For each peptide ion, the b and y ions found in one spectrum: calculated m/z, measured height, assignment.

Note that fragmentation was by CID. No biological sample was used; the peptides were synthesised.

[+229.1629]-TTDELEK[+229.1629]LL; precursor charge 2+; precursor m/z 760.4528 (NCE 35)
331.218	5	b1
432.266	5	b2
547.292	86	b3
602.444	31	y3
638.363	100	b7^2
676.335	19	b4
694.906	72	b8^2
731.486	14	y4
789.419	8	b5
844.570	16	y5
918.462	25	b6
973.613	66	y6
1088.640	9	y7
1189.688	16	y8

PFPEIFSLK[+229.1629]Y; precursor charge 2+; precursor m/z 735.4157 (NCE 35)
245.128	4	b2
443.765	2	y5^2
471.224	7	b4
500.307	1	y6^2
539.339	31	y2
584.308	10	b5
613.355	66	y8^2
644.879	100	b9^2
652.423	13	y3
686.889	11	y9^2
739.455	6	y4
818.408	6	b7
886.524	28	y5
931.492	7	b8
999.608	9	y6
1128.650	2	y7
1225.703	20	y8

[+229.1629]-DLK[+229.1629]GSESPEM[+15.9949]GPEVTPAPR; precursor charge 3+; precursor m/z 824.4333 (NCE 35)
345.197	1	b1
440.262	1	y4
541.309	1	y5
544.821	6	b6^2
588.337	4	b7^2
640.378	2	y6
648.816	1	y12^2
701.385	5	b9^2
774.903	3	b10^2
803.413	100	b11^2
866.473	3	y8
916.461	2	b13^2
923.495	3	y9
965.995	2	b14^2
1007.509	2	y17^2
1064.051	2	y18^2
1070.530	1	y10
1175.667	2	b7
1383.657	1	y13

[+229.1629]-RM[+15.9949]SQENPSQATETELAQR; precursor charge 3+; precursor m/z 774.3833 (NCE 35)
439.224	17	b5^2
487.299	67	y4
496.245	33	b6^2
588.287	33	b8^2
616.341	17	y5
620.339	50	b3
652.317	83	b9^2
665.833	33	y12^2
687.835	67	b10^2
717.389	83	y6
738.359	33	b11^2
802.880	33	b12^2
846.432	50	y7
917.926	67	b14^2
947.479	100	y8
974.468	33	b15^2
991.483	33	b6
1009.986	33	b16^2
1018.516	83	y9
1074.016	17	b17^2
1146.575	33	y10
1330.660	33	y12

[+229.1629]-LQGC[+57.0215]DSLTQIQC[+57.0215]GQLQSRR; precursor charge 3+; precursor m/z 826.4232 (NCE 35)
273.659	3	y4^2
343.254	11	b1
471.313	19	b2
502.756	6	y8^2
528.334	8	b3
546.311	6	y4
623.328	6	y10^2
659.395	6	y5
687.357	8	y11^2
688.365	11	b4
737.881	14	y12^2
787.453	11	y6
794.423	100	y13^2
803.392	83	b5
837.939	97	y14^2
844.475	17	y7
890.424	25	b6
895.452	6	y15^2
975.468	11	y16^2
1003.508	36	b7
1004.505	25	y8
1068.008	42	y18^2
1104.556	14	b8
1132.564	6	y9
1152.075	39	b18^2
1232.614	14	b9
1345.698	11	b10
1473.757	6	b11
1474.754	3	y12

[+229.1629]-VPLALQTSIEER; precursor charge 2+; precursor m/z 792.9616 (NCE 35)
304.162	5	y2
329.239	30	b1
523.777	4	y9^2
539.375	3	b3
610.413	5	b4
628.846	7	y11^2
633.320	2	y5
723.497	4	b5
734.368	4	y6
851.555	2	b6
862.427	4	y7
952.603	2	b7
975.511	5	y8
1039.635	1	b8
1046.548	5	y9
1152.719	1	b9
1159.632	1	y10
1256.684	100	y11
1281.762	9	b10
1410.804	4	b11

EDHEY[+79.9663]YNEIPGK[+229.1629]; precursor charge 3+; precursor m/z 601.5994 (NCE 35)
245.077	2	b2
256.093	2	b4^2
265.679	57	y3^2
322.221	3	y4^2
376.276	30	y1
377.608	7	b5^2
382.136	2	b3
386.742	2	y5^2
433.297	14	y2
443.763	5	y6^2
459.139	4	b6^2
511.178	16	b4
516.161	17	b7^2
525.295	3	y7^2
530.350	100	y3
580.682	87	b8^2
637.224	80	b9^2
643.434	3	y4
685.750	3	b10^2
711.331	2	y9^2
714.261	5	b11^2
754.208	3	b5
772.477	3	y5
779.861	2	y10^2
837.374	3	y11^2
886.520	3	y6
917.271	11	b6
1031.314	3	b7
1049.583	3	y7
1160.357	9	b8
1273.441	16	b9

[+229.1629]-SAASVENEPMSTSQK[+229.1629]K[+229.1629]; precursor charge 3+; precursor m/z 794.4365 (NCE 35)
317.202	5	b1
367.270	2	y2^2
376.276	8	y1
388.239	7	b2
431.300	4	y3^2
459.276	10	b3
474.816	6	y4^2
525.340	6	y5^2
546.308	14	b4
568.856	13	y6^2
634.376	1	y7^2
645.377	13	b5
682.902	100	y8^2
733.534	7	y2
747.424	6	y9^2
774.419	21	b6
804.445	9	y10^2
861.592	4	y3
868.966	15	y11^2
888.462	13	b7
918.500	7	y12^2
948.624	9	y4
962.017	15	y13^2
997.535	13	y14^2
1003.517	12	b15^2
1017.505	40	b8
1033.054	12	y15^2
1049.672	7	y5
1114.558	37	b9
1136.704	9	y6
1245.598	3	b10
1267.744	2	y7
1332.630	1	b11
1364.797	14	y8

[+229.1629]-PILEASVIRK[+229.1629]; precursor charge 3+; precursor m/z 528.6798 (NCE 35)
188.642	4	y1^2
323.234	2	y3^2
372.768	4	y4^2
376.276	30	y1
416.284	3	y5^2
440.307	14	b2
451.803	100	y6^2
516.324	11	y7^2
553.391	16	b3
572.866	18	y8^2
604.882	18	b9^2
629.408	22	y9^2
645.461	2	y3
682.434	56	b4
744.529	2	y4
753.471	7	b5
831.561	2	y5
840.503	11	b6
902.598	4	y6
939.571	5	b7
1031.641	3	y7
1052.655	2	b8
1144.725	2	y8

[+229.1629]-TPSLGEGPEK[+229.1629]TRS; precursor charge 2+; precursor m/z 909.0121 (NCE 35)
331.218	27	b1
363.199	2	y3
502.290	10	y7^2
515.303	9	b3
595.322	2	y9^2
628.387	11	b4
651.864	4	y10^2
685.408	10	b5
695.380	2	y11^2
720.457	32	y4
727.916	3	b10^2
743.907	100	y12^2
778.440	4	b11^2
814.451	68	b6
849.499	2	y5
856.491	46	b12^2
871.472	8	b7
946.552	11	y6
968.525	2	b8
1003.573	96	y7
1097.568	21	b9
1132.616	8	y8
1189.637	31	y9
1302.721	7	y10
1389.754	5	y11
1454.826	3	b10
1486.806	96	y12
1555.873	1	b11

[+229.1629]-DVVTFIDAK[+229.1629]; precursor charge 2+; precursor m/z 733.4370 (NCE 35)
345.197	31	b1
376.276	10	y1
444.266	30	b2
447.313	100	y2
543.334	32	b3
561.342	2	y8^2
562.340	22	y3
644.382	17	b4
675.424	18	y4
791.450	18	b5
822.492	19	y5
904.534	18	b6
923.540	40	y6
1019.561	87	b7
1022.608	24	y7
1090.598	6	b8
1121.677	13	y8

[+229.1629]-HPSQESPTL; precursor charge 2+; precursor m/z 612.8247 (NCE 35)
233.150	5	y2
330.202	49	y3
367.229	19	b1
404.711	5	b5^2
417.234	13	y4
448.227	20	b6^2
464.282	3	b2
496.754	14	b7^2
546.277	8	y5
547.277	76	b8^2
551.314	6	b3
674.336	1	y6
679.372	10	b4
808.415	27	b5
858.420	17	y8
895.447	100	b6

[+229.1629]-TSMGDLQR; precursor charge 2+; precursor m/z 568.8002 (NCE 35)
175.119	7	y1
303.178	3	y2
331.218	5	b1
416.262	86	y3
418.250	4	b2
531.289	2	y4
549.290	5	b3
588.310	3	y5
606.312	3	b4
719.350	3	y6
721.339	100	b5
806.383	9	y7
834.423	10	b6
962.481	13	b7

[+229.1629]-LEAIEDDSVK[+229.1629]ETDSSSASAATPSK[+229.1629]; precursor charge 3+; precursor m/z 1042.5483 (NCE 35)
343.254	6	b1
376.276	11	y1
402.245	1	y6^2
463.308	5	y2
472.297	10	b2
543.334	11	b3
560.361	57	y3
656.418	8	b4
661.408	27	y4
732.445	22	y5
779.940	6	b10^2
784.386	2	y14^2
785.461	11	b5
803.482	13	y6
844.461	16	b11^2
890.514	20	y7
894.985	6	b12^2
900.488	29	b6
952.499	100	b13^2
961.552	9	y8
996.015	11	b14^2
1012.549	12	y16^2
1015.515	37	b7
1056.065	19	y17^2
1083.047	8	b16^2
1102.547	4	b8
1113.579	23	y18^2
1118.565	15	b17^2
1135.616	7	y10
1162.081	20	b18^2
1171.092	15	y19^2
1197.600	24	b19^2
1201.615	3	b9
1222.648	40	y11
1233.118	36	b20^2
1235.614	14	y20^2
1283.642	45	b21^2
1292.156	4	y21^2
1327.674	17	y22^2
1332.169	1	b22^2
1337.675	6	y12
1375.685	2	b23^2
1392.195	9	y23^2
1438.722	7	y13
1558.873	2	b10
1567.765	2	y14
1687.915	2	b11
1903.990	2	b13